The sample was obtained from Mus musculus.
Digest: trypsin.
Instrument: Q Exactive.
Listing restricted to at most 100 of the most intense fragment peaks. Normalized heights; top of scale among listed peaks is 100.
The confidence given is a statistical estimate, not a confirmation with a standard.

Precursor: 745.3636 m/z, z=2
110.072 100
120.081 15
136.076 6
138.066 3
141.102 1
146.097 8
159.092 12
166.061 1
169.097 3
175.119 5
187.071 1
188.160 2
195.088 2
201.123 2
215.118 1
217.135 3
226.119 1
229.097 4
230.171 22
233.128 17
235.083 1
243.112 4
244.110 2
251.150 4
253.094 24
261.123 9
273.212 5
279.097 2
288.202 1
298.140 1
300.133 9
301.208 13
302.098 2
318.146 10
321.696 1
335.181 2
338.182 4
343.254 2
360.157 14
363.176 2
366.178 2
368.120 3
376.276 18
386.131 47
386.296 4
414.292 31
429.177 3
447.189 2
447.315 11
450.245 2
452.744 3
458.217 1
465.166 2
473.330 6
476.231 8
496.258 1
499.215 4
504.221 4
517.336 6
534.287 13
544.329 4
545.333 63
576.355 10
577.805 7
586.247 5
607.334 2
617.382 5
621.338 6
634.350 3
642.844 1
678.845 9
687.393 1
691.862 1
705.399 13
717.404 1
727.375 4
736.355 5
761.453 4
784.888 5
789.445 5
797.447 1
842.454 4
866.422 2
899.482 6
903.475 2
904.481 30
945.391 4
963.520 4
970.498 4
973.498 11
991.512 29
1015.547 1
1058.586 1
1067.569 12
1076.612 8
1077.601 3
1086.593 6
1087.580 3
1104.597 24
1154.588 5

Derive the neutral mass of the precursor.
1488.713 Da, the result of (m/z minus 1.00728) times 2.

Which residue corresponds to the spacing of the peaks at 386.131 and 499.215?
With a residue mass of 113.084, leucine or isoleucine (L/I) matches the gap of 113.084.

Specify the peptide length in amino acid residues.
Residues: 11.

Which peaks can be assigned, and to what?
* 386.131 = y3
* 499.215 = y4
* 586.247 = y5
* 945.391 = y8
* 301.208 = b1
* 414.292 = b2
* 545.333 = b3
* 904.481 = b6
* 991.512 = b7
* 1104.597 = b8
* 621.338 = b9^2+
* 678.845 = b10^2+
* 368.120 = y3-H2O
* 973.498 = b7-H2O
* 1086.593 = b8-H2O
* 273.212 = a1
* 386.296 = a2
* 517.336 = a3
* 963.520 = a7
* 736.355 = precursor-H2O^2+
* 201.123 = internal SL
* 251.150 = internal LH
* 253.094 = internal HD
* 338.182 = internal SLH
* 360.157 = internal PFD
* 366.178 = internal LHD
* 447.189 = internal PFDS
* 110.072 = Imm-H
* 120.081 = Imm-F
* 230.171 = whole tag

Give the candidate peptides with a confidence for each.
[+229.1629]-ALMPFDSLHDD, 99%

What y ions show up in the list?
y3, y4, y5 and y8.

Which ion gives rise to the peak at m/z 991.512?
Identity of m/z 991.512: b7 - the first 7 residues (ALMPFDS), charge 1+.

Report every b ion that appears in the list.
b1, b2, b3, b6, b7, b8, b9 and b10.

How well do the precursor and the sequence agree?
The m/z should be 745.3634 in theory, so the error is +0.3 ppm.